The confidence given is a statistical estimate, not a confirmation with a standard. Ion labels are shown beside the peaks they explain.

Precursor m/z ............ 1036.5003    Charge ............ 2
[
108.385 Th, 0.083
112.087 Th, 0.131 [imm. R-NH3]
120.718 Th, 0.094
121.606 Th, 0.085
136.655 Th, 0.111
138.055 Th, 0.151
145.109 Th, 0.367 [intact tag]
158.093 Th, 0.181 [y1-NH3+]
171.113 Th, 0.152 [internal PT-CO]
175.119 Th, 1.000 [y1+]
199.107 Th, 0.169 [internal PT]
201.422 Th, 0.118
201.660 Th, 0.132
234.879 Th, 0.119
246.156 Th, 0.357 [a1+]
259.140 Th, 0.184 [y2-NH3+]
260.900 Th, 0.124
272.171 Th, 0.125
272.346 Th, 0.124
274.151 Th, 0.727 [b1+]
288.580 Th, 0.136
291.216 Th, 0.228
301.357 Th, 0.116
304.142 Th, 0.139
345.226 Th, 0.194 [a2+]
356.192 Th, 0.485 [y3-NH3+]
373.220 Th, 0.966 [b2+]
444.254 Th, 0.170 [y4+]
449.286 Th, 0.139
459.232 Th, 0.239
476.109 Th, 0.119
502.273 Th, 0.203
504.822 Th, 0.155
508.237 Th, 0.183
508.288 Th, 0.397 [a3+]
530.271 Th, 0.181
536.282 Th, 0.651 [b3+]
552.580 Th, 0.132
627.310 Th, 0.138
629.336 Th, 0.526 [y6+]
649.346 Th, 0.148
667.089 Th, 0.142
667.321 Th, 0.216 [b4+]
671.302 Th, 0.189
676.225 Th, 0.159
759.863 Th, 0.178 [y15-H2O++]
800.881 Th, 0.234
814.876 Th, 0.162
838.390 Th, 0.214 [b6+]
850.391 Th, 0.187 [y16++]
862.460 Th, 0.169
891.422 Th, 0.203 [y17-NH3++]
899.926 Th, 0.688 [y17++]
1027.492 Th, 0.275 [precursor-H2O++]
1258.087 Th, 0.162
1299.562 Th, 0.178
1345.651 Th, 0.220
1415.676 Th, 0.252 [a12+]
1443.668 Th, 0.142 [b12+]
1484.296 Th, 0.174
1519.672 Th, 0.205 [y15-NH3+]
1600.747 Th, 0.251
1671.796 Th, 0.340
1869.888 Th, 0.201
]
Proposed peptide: (+144.10)-EVYMGNVIQGGEGQAPTR and a sodium ion in place of a proton (+21.982 Da), position not fixed by the fragments [40%]; alternatively anything else [60%]
Observed mass: 2070.986 Da

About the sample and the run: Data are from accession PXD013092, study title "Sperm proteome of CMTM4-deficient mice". The sample was taken from Mus musculus. The sample: material: sperm; itraq mix: Cmtm4 knockout and wild type. Digestion enzyme: trypsin. The measurements were made on Q Exactive.